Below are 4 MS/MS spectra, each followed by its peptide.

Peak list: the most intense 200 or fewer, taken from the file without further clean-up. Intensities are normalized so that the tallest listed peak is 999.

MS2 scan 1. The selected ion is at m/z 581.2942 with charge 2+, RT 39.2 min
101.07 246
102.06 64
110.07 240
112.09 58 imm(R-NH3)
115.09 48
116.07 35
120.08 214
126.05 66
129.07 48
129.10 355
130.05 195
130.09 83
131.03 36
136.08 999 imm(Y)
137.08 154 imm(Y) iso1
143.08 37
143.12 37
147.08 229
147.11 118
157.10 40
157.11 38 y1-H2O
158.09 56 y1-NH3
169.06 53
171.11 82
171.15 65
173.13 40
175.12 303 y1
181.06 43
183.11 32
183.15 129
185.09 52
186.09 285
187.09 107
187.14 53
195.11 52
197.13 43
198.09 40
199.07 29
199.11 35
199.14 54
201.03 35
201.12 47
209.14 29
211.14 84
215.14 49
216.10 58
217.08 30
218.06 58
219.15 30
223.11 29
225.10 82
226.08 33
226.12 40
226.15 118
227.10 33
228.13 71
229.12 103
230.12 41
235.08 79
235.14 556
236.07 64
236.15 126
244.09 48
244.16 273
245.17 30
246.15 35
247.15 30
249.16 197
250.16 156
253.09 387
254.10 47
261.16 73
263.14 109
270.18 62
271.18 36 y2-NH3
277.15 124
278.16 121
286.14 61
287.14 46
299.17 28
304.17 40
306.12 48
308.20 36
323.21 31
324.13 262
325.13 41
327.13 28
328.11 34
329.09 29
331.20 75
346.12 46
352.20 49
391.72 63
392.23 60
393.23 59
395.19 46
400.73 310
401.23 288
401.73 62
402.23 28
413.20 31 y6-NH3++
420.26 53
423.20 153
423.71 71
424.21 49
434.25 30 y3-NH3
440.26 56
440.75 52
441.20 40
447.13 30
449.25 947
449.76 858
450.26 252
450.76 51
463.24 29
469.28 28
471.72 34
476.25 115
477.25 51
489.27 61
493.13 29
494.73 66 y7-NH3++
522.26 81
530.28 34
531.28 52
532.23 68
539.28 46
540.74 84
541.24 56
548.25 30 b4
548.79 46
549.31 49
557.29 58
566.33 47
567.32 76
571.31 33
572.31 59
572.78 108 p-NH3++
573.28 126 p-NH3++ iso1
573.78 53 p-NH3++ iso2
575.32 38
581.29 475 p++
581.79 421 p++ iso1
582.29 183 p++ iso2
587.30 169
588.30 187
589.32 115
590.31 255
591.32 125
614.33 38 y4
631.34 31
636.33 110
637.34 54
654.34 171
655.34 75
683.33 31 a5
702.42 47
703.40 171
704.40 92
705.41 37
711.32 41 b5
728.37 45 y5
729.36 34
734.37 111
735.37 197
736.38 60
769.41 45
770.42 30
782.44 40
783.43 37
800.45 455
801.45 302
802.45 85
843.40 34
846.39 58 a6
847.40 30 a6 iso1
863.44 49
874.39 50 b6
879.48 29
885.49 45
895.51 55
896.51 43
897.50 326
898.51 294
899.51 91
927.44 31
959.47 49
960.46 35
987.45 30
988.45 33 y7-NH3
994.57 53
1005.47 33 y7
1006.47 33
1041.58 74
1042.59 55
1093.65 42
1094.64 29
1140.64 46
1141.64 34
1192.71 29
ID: RYNNYYLR
P(correct): 0.90
Runners-up: none
Neutral mass: 1160.574 Da

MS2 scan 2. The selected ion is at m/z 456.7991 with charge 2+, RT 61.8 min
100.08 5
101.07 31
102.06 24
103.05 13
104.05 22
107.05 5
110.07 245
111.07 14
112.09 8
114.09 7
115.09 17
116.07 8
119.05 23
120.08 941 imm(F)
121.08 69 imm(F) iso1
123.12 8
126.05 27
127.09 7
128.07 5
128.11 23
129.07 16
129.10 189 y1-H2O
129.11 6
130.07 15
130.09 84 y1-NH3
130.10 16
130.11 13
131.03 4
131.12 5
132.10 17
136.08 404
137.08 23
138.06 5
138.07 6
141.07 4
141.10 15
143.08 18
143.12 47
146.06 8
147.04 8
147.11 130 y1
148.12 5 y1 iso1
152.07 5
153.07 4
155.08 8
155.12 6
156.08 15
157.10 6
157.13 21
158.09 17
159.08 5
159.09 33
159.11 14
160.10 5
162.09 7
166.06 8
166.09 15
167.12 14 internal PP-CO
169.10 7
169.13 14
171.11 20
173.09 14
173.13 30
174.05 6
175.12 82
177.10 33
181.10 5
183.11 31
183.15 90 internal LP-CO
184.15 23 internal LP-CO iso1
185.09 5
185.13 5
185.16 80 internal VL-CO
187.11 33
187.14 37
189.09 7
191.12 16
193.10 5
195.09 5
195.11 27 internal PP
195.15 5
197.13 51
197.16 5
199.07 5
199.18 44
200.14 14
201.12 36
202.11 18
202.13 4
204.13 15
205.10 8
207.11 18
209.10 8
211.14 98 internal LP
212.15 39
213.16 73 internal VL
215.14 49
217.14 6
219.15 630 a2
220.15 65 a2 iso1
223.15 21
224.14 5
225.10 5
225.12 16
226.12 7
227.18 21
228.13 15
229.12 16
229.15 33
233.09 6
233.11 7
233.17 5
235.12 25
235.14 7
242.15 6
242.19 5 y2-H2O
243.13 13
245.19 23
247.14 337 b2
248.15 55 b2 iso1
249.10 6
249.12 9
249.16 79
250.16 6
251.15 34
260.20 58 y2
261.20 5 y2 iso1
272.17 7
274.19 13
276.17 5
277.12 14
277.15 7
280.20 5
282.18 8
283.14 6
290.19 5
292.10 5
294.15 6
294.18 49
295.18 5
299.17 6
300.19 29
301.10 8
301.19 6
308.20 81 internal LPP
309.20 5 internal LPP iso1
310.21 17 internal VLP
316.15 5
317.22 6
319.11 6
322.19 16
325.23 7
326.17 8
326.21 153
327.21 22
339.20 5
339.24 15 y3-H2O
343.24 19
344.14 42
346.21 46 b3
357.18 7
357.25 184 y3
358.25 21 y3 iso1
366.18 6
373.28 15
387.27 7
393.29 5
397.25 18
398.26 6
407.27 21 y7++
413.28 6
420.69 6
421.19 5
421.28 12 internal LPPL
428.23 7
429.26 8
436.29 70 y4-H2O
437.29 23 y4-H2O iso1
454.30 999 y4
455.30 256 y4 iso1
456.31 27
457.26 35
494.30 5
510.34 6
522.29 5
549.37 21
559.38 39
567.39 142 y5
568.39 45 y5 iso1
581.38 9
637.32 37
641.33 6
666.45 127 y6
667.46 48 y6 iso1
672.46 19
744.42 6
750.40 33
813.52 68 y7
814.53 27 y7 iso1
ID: VFVLPPLK
P(correct): 0.99
Runners-up: none
Neutral mass: 911.584 Da

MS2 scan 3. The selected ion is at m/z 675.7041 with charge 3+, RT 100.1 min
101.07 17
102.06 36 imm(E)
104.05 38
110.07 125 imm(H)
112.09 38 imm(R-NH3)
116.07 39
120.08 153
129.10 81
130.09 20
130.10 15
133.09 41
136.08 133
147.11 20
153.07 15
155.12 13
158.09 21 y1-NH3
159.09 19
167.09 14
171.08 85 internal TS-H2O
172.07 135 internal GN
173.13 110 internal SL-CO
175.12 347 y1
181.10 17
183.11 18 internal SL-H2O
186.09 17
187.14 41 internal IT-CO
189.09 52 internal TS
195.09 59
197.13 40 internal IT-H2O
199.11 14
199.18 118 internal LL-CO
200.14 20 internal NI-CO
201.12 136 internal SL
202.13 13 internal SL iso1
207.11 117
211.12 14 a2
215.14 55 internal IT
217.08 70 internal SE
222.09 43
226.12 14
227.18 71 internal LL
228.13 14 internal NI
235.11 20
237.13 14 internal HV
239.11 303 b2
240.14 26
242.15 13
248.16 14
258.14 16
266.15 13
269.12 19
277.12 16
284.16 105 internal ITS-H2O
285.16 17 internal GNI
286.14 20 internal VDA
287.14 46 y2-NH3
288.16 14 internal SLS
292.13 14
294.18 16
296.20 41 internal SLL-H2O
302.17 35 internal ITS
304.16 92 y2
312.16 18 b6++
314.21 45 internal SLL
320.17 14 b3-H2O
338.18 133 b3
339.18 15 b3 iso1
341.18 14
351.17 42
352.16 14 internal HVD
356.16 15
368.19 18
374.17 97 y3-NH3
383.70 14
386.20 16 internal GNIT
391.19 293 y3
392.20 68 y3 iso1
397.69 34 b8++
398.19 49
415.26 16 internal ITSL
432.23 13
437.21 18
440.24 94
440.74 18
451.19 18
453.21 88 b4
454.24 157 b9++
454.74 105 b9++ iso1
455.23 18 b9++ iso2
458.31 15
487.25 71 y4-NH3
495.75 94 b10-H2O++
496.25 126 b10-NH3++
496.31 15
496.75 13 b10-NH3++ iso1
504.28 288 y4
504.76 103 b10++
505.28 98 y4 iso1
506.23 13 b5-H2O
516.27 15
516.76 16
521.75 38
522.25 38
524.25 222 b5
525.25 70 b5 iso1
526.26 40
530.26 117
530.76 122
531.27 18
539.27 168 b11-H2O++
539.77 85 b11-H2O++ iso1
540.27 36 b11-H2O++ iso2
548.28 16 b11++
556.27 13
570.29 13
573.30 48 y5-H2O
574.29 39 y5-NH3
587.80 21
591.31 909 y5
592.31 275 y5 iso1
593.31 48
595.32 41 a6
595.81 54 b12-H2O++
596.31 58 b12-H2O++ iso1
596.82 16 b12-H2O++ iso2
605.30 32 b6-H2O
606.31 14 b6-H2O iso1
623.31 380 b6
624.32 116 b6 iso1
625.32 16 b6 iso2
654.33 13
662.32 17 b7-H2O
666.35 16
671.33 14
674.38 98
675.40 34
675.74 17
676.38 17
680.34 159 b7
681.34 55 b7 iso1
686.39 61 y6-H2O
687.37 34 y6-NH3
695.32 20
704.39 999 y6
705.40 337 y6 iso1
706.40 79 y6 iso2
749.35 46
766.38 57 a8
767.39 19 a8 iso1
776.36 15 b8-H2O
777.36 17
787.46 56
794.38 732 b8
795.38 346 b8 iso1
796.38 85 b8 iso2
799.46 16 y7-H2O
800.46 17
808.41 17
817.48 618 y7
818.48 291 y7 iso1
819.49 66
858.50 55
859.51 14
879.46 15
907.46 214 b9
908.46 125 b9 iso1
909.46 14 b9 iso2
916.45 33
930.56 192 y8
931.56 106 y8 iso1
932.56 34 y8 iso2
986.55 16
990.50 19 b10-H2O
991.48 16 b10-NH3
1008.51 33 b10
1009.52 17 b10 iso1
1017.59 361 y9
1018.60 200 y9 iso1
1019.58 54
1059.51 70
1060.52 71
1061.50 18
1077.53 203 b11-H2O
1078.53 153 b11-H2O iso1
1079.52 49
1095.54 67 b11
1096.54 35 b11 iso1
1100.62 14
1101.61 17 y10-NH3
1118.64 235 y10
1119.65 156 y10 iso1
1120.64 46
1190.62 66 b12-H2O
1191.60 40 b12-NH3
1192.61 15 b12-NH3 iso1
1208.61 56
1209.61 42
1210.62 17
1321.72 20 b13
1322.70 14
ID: THVDAVGNITSLLLSLSER
P(correct): 0.99
Runners-up: none
Neutral mass: 2024.090 Da

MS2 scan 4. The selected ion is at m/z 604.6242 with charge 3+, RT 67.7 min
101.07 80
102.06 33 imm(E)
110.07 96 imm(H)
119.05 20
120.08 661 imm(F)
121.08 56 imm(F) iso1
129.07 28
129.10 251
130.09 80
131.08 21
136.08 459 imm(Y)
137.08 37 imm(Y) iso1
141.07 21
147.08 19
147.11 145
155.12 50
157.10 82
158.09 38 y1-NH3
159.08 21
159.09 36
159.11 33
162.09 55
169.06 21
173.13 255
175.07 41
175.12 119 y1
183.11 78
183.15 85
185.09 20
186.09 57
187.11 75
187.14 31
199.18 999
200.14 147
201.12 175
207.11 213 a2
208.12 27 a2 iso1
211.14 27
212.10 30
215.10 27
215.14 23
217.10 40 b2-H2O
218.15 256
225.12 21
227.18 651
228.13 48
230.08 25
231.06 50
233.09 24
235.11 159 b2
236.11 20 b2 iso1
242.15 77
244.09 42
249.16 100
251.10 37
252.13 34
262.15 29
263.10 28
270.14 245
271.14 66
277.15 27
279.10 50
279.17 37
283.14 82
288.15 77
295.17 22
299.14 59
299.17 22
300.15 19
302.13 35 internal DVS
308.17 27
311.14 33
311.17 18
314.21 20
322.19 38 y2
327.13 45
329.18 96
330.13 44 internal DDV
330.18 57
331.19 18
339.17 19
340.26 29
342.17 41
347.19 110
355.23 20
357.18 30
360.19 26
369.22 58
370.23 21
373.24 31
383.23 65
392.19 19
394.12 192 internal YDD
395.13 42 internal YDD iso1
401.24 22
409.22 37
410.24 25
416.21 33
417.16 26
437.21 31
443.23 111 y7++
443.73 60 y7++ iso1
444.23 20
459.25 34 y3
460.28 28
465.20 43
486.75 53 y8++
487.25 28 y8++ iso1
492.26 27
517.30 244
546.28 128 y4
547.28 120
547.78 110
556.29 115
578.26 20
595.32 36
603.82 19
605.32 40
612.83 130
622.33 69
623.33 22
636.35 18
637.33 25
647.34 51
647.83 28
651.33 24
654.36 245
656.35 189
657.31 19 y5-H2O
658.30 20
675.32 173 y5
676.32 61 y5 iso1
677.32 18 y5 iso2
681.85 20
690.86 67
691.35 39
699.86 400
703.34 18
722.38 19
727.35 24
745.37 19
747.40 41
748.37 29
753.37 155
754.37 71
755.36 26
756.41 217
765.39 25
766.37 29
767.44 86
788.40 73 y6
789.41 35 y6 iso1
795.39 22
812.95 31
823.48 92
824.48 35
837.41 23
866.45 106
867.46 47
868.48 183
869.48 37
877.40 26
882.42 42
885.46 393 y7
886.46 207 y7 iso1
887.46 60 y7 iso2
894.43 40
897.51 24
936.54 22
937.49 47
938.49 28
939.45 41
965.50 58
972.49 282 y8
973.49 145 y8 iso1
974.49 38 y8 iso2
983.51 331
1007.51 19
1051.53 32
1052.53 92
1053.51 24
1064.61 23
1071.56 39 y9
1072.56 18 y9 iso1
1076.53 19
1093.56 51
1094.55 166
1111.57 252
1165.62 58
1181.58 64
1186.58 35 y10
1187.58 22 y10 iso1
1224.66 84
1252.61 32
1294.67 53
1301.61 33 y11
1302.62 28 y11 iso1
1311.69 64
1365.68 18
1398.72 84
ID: FSIYDDVSPIESHFR
P(correct): 0.99
Runners-up: none
Neutral mass: 1810.851 Da

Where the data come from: This one is from Drosophila melanogaster. Protease: trypsin. How were the spectra acquired? On Q Exactive, using HCD.